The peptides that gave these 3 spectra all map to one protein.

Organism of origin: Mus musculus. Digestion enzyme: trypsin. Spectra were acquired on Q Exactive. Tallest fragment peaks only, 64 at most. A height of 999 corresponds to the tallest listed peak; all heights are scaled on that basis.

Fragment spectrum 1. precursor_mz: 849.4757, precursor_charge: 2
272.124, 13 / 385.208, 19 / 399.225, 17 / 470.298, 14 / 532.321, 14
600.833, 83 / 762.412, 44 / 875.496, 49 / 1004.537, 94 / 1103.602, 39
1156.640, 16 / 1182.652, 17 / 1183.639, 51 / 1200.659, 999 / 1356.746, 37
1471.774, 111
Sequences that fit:
  IIDGVPVEITEKQTR: confident, 99%
Peak assignments: y4 532.321, y6 762.412, y7 875.496, y8 1004.537, y9 1103.602, y10 1200.659, y10^2 600.833, y12 1356.746, y13 1471.774, b4 399.225, y10-18 1182.652, y10-17 1183.639, DGV internal 272.124, IDGV internal 385.208

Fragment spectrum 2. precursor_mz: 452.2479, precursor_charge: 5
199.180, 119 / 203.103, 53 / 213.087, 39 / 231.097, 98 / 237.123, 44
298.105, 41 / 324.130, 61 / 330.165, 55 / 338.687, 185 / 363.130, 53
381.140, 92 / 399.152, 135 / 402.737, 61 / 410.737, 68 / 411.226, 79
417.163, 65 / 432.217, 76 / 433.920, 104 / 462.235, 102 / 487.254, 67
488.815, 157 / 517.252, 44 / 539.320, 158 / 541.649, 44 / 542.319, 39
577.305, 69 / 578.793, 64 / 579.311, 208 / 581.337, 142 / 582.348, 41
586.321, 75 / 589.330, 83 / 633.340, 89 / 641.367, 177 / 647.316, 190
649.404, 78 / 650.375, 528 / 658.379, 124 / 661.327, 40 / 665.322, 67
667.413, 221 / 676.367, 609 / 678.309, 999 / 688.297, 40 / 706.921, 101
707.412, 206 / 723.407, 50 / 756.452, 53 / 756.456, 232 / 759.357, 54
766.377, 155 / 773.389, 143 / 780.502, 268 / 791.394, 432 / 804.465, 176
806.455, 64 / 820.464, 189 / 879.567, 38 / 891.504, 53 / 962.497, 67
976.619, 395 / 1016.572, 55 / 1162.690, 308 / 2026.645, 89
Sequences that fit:
  EGETVTEVIHGEPVIKKYTK: confident, 99%
Peak assignments: y3 411.226, y4 539.320, y5 667.413, y6 780.502, y7 879.567, y8 976.619, y8^2 488.815, y10 1162.690, y11^2 650.375, y11^3 433.920, y12^2 706.921, y13^2 756.452, y15^3 581.337, b4 417.163, y5-18 649.404, y11-18^2 641.367, b3-18 298.105, b4-18 399.152, HGE internal 324.130, ETV internal 330.165

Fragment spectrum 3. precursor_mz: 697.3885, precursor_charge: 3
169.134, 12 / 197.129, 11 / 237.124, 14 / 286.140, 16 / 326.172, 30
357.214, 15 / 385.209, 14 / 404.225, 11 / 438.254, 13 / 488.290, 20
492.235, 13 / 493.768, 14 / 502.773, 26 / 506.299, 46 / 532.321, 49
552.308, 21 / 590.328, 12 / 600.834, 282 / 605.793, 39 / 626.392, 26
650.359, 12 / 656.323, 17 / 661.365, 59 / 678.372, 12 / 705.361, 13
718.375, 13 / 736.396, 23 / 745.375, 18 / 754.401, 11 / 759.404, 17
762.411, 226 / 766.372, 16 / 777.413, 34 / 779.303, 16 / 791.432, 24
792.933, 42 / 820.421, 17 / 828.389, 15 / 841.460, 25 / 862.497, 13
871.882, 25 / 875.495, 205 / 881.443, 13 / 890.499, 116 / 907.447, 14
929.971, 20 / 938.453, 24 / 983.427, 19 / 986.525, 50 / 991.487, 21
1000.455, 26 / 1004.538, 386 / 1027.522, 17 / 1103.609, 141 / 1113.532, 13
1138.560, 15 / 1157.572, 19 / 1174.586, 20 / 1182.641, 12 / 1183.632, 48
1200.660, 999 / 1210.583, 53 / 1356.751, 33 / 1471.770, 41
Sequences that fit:
  YTKIIDGVPVEITEKQTR: confident, 99%
Peak assignments: y3 404.225, y4 532.321, y5 661.365, y6 762.411, y7 875.495, y7^2 438.254, y8 1004.538, y8^2 502.773, y9 1103.609, y9^2 552.308, y10 1200.660, y10^2 600.834, y12 1356.751, y13 1471.770, y13^2 736.396, y14^2 792.933, b4 506.299, b7 791.432, b8 890.499, y8-18 986.525, y8-18^2 493.768, y10-18 1182.641, y10-17 1183.632, b4-18 488.290, a2 237.124, VP-28 internal 169.134, VP internal 197.129, IDG internal 286.140, PVE internal 326.172, IDGV internal 385.209

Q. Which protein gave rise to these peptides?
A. Periostin (Postn, Q62009).

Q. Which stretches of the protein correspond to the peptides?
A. EGETVTEVIHGEPVIKKYTK (718-737), YTKIIDGVPVEITEKQTR (735-752), IIDGVPVEITEKQTR (738-752).

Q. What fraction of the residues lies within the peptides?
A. They account for 35 of the protein's 838 residues (4%).